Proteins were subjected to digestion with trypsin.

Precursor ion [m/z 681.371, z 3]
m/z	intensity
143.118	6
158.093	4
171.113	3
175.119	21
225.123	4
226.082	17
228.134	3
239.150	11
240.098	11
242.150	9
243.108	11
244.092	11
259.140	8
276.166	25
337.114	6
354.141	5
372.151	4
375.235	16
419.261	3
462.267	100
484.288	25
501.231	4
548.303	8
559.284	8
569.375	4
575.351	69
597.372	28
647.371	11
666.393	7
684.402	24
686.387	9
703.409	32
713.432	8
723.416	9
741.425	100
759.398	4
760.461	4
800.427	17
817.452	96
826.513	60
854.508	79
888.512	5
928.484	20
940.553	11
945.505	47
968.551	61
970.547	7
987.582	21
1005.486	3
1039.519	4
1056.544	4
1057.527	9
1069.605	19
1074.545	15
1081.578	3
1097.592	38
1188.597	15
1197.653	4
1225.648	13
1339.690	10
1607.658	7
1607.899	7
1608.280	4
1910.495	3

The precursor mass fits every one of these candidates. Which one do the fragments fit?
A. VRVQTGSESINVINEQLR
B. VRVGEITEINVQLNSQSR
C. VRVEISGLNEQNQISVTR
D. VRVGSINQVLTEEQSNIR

VRVEISGLNEQNQISVTR, option C. Matched b and y ions per candidate: 1 for A, 1 for B, 19 for C and 1 for D.

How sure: very strong, 99%
Peak identities:
  143.118 internal-GL-CO
  158.093 y1-NH3
  171.113 internal-GL
  175.119 y1
  226.082 internal-NE-H2O
  228.134 internal-LN
  239.150 b2-NH3
  242.150 internal-QI
  243.108 internal-QN
  244.092 internal-NE
  259.140 y2-NH3
  276.166 y2
  354.141 internal-NEQ-H2O
  372.151 internal-NEQ
  375.235 y3
  462.267 y4
  484.288 b4
  569.375 a5
  575.351 y5
  597.372 b5
  666.393 b6-H2O
  684.402 b6
  686.387 y6-NH3
  703.409 y6
  713.432 a7
  723.416 b7-H2O
  741.425 b7
  800.427 y7-NH3
  817.452 y7
  826.513 a8
  854.508 b8
  928.484 y8-NH3
  940.553 a9
  945.505 y8
  968.551 b9
  1056.544 y9-H2O
  1057.527 y9-NH3
  1069.605 a10
  1074.545 y9
  1097.592 b10
  1188.597 y10
  1197.653 a11
  1225.648 b11
  1339.690 b12